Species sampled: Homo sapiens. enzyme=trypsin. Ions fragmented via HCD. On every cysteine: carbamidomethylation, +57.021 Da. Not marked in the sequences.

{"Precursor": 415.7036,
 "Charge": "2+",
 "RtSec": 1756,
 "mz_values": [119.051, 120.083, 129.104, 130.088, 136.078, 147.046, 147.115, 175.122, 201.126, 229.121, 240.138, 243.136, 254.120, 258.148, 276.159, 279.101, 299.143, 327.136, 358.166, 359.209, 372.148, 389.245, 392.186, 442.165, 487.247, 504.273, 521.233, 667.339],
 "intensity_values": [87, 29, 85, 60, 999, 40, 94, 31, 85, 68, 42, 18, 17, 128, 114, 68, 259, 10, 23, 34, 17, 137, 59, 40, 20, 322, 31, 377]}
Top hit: YYN[Deamidated]LEK
Match probability: 99%
Modifications: deamidation on N3 | Chemical formula: C39H55N7O13 | Error: +8.3 ppm | Share of listed intensity explained: 91% | Bond coverage: 5 of 5 | Taxon: Homo sapiens | Order not fixed by the main ion series: none
Fragment ions: 136.078 imm Y; 667.339 y5; 504.273 y4; 299.143 a2; 389.245 y3; 258.148 y2-H2O; 276.159 y2; 147.115 y1; 129.104 y1-H2O; 201.126 int. N[Deamidated]L-CO; 229.121 int. N[Deamidated]L; 279.101 int. YN[Deamidated]; 130.088 y1-NH3; 392.186 int. YN[Deamidated]L; 442.165 b3; 521.233 int. YN[Deamidated]LE; 358.166 int. N[Deamidated]LE; 487.247 y4-NH3; 243.136 int. LE; 327.136 b2